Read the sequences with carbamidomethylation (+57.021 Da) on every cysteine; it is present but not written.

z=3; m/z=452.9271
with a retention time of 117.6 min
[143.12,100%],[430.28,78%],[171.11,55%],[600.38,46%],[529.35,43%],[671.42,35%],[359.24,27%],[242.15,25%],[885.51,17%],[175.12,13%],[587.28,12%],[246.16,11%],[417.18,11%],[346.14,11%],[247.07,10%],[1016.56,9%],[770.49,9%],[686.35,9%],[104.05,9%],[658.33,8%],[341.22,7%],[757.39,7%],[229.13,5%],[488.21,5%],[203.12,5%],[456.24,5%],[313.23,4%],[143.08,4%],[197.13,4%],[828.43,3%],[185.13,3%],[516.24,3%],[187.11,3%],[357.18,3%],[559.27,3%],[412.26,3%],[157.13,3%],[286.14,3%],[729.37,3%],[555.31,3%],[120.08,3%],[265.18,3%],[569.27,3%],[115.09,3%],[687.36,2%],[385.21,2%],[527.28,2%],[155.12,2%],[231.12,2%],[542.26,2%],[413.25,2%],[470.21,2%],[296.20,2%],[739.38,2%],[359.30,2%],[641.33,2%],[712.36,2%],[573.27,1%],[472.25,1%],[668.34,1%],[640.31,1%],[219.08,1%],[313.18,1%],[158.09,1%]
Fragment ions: 175.12 y1 +R; 246.16 y2 +A; 359.24 y3 +L; 430.28 y4 +A; 529.35 y5 +V; 265.18 y5^2+; 600.38 y6 +A; 671.42 y7 +A; 770.49 y8 +V; 885.51 y9 +D; 1016.56 y10 +M; 171.11 b2 +GL; 242.15 b3 +A; 341.22 b4 +V; 472.25 b5 +M; 587.28 b6 +D; 686.35 b7 +V; 757.39 b8 +A; 828.43 b9 +A; 158.09 y1-NH3; 229.13 y2-NH3; 413.25 y4-NH3; 569.27 b6-H2O; 668.34 b7-H2O; 739.38 b8-H2O; 143.12 a2; 115.09 internal AA-CO; 143.08 internal AA; 157.13 internal LA-CO; 185.13 internal LA; 203.12 internal VM-CO; 219.08 internal MD-CO; 231.12 internal VM; 247.07 internal MD; 286.14 internal DVA; 346.14 internal VMD; 357.18 internal DVAA; 417.18 internal AVMD; 104.05 imm(M)
Candidate peptides: {"GLAVMDVAAVALAR": 0.99}
PTMs: none | Molecular formula: C59H105N17O17S | Calculated monoisotopic mass: 1355.7595 Da | Mass error: -0.0 ppm | Share of listed intensity explained: 89% | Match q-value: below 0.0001 | Order not fixed by the main ion series: G1-L2

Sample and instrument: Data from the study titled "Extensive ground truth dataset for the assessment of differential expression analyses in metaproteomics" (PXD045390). Proteins were subjected to digestion with trypsin. Instrument: Orbitrap Exploris 480; fragmentation: HCD.